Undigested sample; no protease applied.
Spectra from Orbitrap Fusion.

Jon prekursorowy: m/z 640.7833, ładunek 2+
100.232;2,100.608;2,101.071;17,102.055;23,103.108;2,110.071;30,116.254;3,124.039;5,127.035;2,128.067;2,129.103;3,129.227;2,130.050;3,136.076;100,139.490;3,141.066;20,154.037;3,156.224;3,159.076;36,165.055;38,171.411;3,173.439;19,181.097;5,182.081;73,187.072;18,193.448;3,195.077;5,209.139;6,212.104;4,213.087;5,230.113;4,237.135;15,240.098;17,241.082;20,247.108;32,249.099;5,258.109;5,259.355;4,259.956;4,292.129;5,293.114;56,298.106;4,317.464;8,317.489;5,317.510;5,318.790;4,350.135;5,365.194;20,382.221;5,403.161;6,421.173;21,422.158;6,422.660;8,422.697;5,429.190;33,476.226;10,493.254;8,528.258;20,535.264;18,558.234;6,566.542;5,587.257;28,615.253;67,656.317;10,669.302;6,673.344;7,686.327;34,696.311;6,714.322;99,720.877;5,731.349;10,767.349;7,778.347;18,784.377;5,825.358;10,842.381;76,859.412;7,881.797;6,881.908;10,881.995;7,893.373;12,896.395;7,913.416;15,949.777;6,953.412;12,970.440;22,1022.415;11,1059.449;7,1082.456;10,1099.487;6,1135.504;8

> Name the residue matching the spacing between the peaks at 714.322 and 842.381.
The match is glutamine (Q): gap 128.059, residue mass 128.059.

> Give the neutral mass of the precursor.
The m/z less the proton mass (1.00728), all multiplied by 2, is 1279.552 Da.

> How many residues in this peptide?
10 amino acid residues.

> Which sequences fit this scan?
GEYQHVQQEY
Chance of being right: 99%

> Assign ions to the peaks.
101.071  imm. Q
102.055  imm. E
110.071  imm. H
136.076  imm. Y
159.076  a2+
182.081  y1+
187.072  b2+
209.139  internal-HV-CO
230.113  internal-QE-CO
237.135  internal-HV
240.098  internal-QE-H2O
258.109  internal-QE
293.114  y2-H2O+
350.135  b3+
365.194  internal-QHV
421.173  y3-H2O+
422.158  y3-NH3+
429.190  internal-YQH
493.254  internal-QHVQ
528.258  internal-YQHV
558.234  internal-EYQH
587.257  a5+
615.253  b5+
686.327  a6+
696.311  b6-H2O+
714.322  b6+
825.358  b7-NH3+
842.381  b7+
913.416  y7-H2O+
953.412  b8-NH3+
970.440  b8+
1082.456  b9-NH3+
1099.487  b9+
Likely interfering peptide: EEEDNESRSW [z=2] - y2+ 292.129, y4+ 535.264, y6+ 778.347, y7+ 893.373, y8+ 1022.415